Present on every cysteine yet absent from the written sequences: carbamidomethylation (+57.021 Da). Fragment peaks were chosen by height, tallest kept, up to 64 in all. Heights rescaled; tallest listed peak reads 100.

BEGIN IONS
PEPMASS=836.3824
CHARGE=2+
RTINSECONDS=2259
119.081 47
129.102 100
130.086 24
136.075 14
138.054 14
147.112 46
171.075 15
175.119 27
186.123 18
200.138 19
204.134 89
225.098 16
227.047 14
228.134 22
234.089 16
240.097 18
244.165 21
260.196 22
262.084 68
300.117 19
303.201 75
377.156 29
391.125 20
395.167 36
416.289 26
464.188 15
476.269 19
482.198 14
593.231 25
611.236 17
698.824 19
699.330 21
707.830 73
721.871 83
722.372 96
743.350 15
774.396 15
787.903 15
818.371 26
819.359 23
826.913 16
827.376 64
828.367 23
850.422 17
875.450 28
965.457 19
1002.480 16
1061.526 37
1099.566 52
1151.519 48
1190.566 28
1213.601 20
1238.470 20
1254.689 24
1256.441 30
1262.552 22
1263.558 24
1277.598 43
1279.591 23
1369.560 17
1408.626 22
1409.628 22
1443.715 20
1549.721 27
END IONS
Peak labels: 147.112 = y1 +K, 204.134 = y2 +G, 303.201 = y3 +V, 416.289 = y4 +I, 774.396 = y7 +DNE, 875.450 = y8 +T, 1061.526 = y9 +W, 1190.566 = y10 +E, 1277.598 = y11 +S, 707.830 = y12^2+ +H, 395.167 = b3 +EQH, 482.198 = b4 +S, 611.236 = b5 +E, 1369.560 = b11, 129.102 = y1-18, 130.086 = y1-17, 186.123 = y2-18, 698.824 = y12-18^2+, 240.097 = b2-18, 377.156 = b3-18, 464.188 = b4-18, 593.231 = b5-18, 1238.470 = b10-18, 827.376 = prec-18^2+, 699.330 = y12-18^2+ 13C
Possible identities:
#1 EQHSEWTDNEIVGK [99%]
PTMs: none | Chemical formula: C71H106N20O27 | Calculated mass: 1670.7536 Da | Mass error: -2.0 ppm | Share of listed intensity explained: 46% | Bond coverage: 10 of 13 | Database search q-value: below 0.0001 | Protein: Aromatic-L-amino-acid decarboxylase (100119990, A0A7M7G4B6) | Position in protein: 170-183 | Precursor neutral mass: 1670.750 Da | Order not shown by the fragments: E1-Q2, D8-E10
Probable second peptide in the scan: TCEQGEDTCLSEIK, 2+, precursor 835.35. Ions: 260.196 = y2, 262.084 = b2, 391.125 = b3, 476.269 = y4, 965.457 = y8, 1151.519 = y10, 1408.626 = y12

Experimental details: Sample source (organism): Nasonia vitripennis. Peptides were produced with trypsin as the protease. The instrument was Q Exactive HF.